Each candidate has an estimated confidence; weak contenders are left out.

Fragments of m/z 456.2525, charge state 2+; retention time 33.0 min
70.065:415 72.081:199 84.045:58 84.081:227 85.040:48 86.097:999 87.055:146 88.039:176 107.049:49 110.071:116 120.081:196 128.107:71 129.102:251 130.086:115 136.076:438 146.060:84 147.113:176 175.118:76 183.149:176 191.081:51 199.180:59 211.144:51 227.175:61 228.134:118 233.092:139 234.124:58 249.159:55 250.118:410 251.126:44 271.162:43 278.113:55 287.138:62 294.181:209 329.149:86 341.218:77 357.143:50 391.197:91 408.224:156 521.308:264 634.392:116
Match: NYILNFK
Estimated probability: 0.99
Other contenders: none found
Modifications: none; Formula: C44H66N10O11; Theoretical neutral mass: 910.4913 Da; Precursor error: -0.9 ppm; Cleavages seen: 5 of 6; Protein: Cell division control protein 53 (CDC53, Q12018); Protein's organism: Saccharomyces cerevisiae; Neutral mass: 910.490 Da; Stretches of unproven order: N1-Y2
Matched peaks:
- 84.08: imm K-NH3
- 86.10: imm L/I
- 87.06: a1
- 120.08: imm F
- 129.10: y1-H2O
- 130.09: y1-NH3
- 136.08: imm Y
- 147.11: y1
- 199.18: int. IL-CO
- 227.18: int. IL
- 228.13: int. LN
- 250.12: a2
- 278.11: b2
- 294.18: y2
- 341.22: int. ILN
- 391.20: b3
- 408.22: y3
- 521.31: y4
- 634.39: y5

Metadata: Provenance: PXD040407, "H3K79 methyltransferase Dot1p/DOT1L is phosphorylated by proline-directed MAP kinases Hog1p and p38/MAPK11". This sample is of Saccharomyces cerevisiae origin. The study maps sites on the H3K79 methyltransferase Dot1p that are phosphorylated by the MAP kinase Hog1p, using in vitro kinase assays with dead-kinase controls (Hog1p-K52R, Hog1p-D144A) to rule out co-purified kinases. This entry holds one run: Dot1p purified from a yeast hog1 slt2 double-knockout strain. Sample details: material: purified Dot1p protein (gel band). Digestion: trypsin. Note that the instrument was Q Exactive HF.